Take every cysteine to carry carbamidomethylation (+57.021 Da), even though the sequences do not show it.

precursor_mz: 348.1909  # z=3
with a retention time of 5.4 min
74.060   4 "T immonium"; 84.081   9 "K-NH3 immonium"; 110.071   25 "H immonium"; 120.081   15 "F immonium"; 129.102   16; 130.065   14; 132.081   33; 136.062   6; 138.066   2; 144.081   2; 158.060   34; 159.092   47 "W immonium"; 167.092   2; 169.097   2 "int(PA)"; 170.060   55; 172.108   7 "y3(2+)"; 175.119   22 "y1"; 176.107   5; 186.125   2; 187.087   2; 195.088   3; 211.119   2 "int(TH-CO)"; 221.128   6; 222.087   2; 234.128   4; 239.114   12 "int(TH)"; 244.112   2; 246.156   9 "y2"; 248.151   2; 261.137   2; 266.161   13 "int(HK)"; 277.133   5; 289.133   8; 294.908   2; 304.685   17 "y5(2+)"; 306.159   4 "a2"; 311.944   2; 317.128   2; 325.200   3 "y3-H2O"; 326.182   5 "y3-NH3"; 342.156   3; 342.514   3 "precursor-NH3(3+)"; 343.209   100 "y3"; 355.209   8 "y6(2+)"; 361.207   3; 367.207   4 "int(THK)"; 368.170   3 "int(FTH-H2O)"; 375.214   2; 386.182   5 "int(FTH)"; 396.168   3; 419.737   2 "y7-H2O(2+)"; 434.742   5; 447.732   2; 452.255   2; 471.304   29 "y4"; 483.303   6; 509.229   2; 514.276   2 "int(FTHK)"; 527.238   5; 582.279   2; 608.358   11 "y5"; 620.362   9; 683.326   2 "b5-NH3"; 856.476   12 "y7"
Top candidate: WFTHKPAR, 99%
Calculated mass: 1041.5508 Da; Share of listed intensity explained: 60%; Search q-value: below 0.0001; Protein: Uncharacterized protein (SMACR_08484, A0A8S9A3U1); Protein's organism: Sordaria macrospora; Measured neutral mass: 1041.551 Da; Residues the ladder does not order: none

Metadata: Sample species: Sordaria macrospora. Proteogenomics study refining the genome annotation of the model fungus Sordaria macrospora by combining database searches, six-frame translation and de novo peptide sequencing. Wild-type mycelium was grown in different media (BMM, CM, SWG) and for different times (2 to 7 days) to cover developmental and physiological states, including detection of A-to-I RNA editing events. Sample conditions: strain: R19027 (wild type); genotype: wild type; genome: PRJNA391581; material: mycelium; time: 7 days; medium: BMM liquid medium; method: trypsin digestion, pH 8. The digesting enzyme was trypsin.